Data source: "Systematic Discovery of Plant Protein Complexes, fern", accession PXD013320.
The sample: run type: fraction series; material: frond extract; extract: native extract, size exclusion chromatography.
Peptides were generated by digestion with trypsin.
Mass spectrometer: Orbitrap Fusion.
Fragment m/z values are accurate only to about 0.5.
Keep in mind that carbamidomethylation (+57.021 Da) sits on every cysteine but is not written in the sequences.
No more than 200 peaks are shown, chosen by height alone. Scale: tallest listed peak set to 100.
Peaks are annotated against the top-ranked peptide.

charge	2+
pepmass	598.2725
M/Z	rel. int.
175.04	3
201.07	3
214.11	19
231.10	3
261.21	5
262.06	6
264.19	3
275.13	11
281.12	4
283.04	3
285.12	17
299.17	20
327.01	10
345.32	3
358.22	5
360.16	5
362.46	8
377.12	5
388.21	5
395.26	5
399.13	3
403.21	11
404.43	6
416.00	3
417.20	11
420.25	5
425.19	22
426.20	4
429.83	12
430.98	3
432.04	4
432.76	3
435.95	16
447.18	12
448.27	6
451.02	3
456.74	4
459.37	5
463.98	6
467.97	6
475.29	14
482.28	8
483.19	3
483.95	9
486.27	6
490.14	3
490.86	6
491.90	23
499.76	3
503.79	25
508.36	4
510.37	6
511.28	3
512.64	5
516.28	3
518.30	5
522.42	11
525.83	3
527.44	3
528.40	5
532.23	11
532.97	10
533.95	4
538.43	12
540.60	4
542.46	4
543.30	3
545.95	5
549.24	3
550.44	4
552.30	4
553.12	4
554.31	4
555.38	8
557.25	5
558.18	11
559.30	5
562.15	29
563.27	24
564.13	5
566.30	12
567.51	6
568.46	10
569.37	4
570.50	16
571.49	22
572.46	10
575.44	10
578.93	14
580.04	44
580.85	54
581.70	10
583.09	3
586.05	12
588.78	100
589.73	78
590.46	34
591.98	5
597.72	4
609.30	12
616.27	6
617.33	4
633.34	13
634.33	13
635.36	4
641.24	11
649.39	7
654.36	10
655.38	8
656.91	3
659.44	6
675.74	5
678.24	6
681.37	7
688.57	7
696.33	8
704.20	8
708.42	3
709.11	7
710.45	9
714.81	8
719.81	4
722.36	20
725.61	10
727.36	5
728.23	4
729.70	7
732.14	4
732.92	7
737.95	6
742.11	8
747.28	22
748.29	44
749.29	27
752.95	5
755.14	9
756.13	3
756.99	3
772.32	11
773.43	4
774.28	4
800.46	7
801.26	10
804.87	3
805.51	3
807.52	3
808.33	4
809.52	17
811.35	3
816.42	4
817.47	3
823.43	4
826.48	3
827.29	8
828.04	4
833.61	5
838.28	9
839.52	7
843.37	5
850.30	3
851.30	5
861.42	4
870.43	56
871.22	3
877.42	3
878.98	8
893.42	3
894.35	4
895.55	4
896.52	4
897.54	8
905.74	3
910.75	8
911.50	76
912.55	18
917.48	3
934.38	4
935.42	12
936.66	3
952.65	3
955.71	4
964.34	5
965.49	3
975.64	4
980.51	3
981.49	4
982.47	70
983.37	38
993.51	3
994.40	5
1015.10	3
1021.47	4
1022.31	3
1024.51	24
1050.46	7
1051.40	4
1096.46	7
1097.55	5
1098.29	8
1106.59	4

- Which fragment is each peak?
  261.21 = y2 | 447.18 = y3 | 562.15 = y4 | 633.34 = y5 | 748.29 = y6 | 911.50 = y7 | 982.47 = y8 | 491.90 = y8^2 | 1096.46 = y9 | 214.11 = b2 | 285.12 = b3 | 935.42 = b8 | 893.42 = y7-H2O | 420.25 = a4 | 588.78 = precursor-H2O^2 | 912.55 = y7+i | 983.37 = y8+i | 1097.55 = y9+i

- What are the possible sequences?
  * VNAYDADWNK (0.99)

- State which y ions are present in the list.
  y2, y3, y4, y5, y6, y7, y8 and y9.